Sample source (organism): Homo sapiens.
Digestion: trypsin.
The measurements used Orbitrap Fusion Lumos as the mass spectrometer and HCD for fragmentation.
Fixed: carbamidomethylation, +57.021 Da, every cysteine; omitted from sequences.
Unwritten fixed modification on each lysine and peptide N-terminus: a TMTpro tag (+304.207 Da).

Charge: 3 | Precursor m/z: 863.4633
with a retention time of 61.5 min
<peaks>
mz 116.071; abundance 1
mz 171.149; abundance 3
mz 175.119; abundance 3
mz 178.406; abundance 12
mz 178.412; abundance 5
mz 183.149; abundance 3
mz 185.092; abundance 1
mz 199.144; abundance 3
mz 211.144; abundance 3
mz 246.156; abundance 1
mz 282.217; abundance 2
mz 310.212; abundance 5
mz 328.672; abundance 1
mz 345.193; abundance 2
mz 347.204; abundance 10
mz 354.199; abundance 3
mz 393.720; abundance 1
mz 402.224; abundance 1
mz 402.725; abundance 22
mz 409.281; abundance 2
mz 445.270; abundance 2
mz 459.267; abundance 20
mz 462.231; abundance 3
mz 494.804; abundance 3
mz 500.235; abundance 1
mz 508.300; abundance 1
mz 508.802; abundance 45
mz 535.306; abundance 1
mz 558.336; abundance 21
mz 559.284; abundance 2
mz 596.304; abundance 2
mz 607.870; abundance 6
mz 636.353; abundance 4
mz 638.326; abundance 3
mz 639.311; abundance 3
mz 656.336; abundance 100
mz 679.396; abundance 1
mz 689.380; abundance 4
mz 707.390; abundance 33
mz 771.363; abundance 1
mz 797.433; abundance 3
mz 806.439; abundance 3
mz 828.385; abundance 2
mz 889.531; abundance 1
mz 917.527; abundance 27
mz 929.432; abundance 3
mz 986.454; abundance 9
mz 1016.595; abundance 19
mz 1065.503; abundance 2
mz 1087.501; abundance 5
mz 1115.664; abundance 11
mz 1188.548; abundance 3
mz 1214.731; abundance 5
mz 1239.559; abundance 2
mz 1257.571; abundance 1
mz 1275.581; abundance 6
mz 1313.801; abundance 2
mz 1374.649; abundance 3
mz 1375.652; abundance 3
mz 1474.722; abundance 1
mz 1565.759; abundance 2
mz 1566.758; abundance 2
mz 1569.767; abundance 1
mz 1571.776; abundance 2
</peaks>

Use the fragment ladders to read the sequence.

At charge 3+, a precursor m/z of 863.4633 gives a neutral mass of 2587.368 Da.

Starting from water plus a proton (19.018), the y series reads from the C-terminus:
y1 175.119: +156.101 = R
y2 246.156: +71.037 = A
y3 347.204: +101.048 = T
y4 462.231: +115.027 = D
y5 559.284: +97.053 = P
y6 656.336: +97.052 = P
y7 771.363: +115.027 = D
y8 828.385: +57.022 = G
y9 929.432: +101.047 = T
y10 986.454: +57.022 = G
y11 1087.501: +101.047 = T
y12 1188.548: +101.047 = T
y13 1275.581: +87.033 = S
y14 1374.649: +99.068 = V
What is left from the last y ion to MH+: 1213.73 = a gap (residues unknown)

b series, N-terminal end first, starting from the mass of a proton (1.007):
b2 535.306: +534.299 = possibly E + T, or M + V, after taking off the terminal +304.21 (order not shown)
b3 636.353: +101.047 = T
b4 707.390: +71.037 = A
b6 917.527: +210.137 = possibly L/I + P (order not shown)
b7 1016.595: +99.068 = V
b8 1115.664: +99.069 = V
b9 1214.731: +99.067 = V
b10 1313.801: +99.070 = V

So far the sequence reads [534.299]TA[210.137]VVVVSTTGTGDPPDTAR, with masses in place of the unread parts.

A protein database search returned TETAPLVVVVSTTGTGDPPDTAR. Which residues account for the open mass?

534.299 Da is [TMTpro]-TE, whose residues add up to 534.297.
210.137 Da is PL, whose residues add up to 210.137.
Whole peptide: calculated 2587.367 Da, measured 2587.368.

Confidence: 99%
Fragment annotation: y1 175.119, y2 246.156, y3 347.204, y4 462.231, y5 559.284, y6 656.336, y6++ 328.672, y7 771.363, y8 828.385, y9 929.432, y10 986.454, y11 1087.501, y12 1188.548, y13 1275.581, y14 1374.649, b2 535.306, b3 636.353, b4 707.390, b6 917.527, b7 1016.595, b8 1115.664, b9 1214.731, b10 1313.801, y6-H2O 638.326, y6-NH3 639.311, y13-H2O 1257.571, b4-H2O 689.380, a4 679.396, a6 889.531, VV-CO internal 171.149, PL-CO internal 183.149, VV internal 199.144, PL internal 211.144, PLV internal 310.212, PLVV internal 409.281, y14 isotope 1375.652